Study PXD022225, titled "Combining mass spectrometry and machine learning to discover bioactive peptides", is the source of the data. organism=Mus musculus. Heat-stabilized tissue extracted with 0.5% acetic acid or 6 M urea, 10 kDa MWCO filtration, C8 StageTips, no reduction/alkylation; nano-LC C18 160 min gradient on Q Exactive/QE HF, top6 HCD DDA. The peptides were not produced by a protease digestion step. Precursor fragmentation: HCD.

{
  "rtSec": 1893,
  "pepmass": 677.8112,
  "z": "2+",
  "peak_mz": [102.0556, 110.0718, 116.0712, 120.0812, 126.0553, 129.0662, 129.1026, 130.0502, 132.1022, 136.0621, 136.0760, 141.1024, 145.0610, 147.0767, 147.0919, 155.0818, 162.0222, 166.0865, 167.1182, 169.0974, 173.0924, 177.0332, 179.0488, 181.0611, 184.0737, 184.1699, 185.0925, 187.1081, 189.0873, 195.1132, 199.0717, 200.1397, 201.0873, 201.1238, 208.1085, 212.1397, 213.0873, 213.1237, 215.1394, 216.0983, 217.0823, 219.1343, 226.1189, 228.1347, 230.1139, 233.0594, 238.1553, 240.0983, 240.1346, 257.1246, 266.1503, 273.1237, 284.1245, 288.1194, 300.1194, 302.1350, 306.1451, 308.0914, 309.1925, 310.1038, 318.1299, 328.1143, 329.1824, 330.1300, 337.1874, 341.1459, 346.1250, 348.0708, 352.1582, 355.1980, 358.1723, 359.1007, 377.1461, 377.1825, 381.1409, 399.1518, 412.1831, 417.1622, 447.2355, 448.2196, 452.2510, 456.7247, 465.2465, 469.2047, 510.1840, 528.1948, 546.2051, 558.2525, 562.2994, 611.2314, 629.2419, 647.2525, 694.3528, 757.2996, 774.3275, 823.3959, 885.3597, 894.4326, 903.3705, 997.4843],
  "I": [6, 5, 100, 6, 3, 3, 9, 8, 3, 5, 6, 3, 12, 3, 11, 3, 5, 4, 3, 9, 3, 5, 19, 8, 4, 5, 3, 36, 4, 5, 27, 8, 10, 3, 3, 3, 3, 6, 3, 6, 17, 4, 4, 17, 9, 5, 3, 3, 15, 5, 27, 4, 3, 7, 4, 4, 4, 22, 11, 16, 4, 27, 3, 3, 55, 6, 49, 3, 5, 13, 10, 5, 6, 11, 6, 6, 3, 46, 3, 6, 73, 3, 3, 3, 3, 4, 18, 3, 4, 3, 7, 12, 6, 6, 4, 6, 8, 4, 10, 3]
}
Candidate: (ac)-SSEAETQQPPAAP - very high, 99%
Modified residues: acetylation on the N-terminus
Elemental formula: C56H87N15O24
Calculated mass: 1353.6048 Da
Mass error: +2.2 ppm
Share of listed intensity explained: 65%
Bond coverage: 10 of 12
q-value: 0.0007
Protein's organism: Mus musculus
Assigned peaks: 116.0712 -> y1; 187.1081 -> y2; 355.1980 -> y4; 452.2510 -> y5; 130.0502 -> b1; 217.0823 -> b2; 346.1250 -> b3; 417.1622 -> b4; 546.2051 -> b5; 647.2525 -> b6; 903.3705 -> b8; 169.0974 -> y2-H2O; 240.1346 -> y3-H2O; 337.1874 -> y4-H2O; 199.0717 -> b2-H2O; 328.1143 -> b3-H2O; 399.1518 -> b4-H2O; 528.1948 -> b5-H2O; 629.2419 -> b6-H2O; 757.2996 -> b7-H2O; 885.3597 -> b8-H2O; 102.0556 -> a1; 189.0873 -> a2; 318.1299 -> a3; 167.1182 -> int PP-CO; 173.0924 -> int EA-CO; 195.1132 -> int PP; 201.0873 -> int EA; 226.1189 -> int QP; 230.1139 -> int TQ; 257.1246 -> int QQ; 266.1503 -> int PPA; 284.1245 -> int AET-H2O; 288.1194 -> int SEA; 302.1350 -> int AET; 330.1300 -> int EAE; 358.1723 -> int TQQ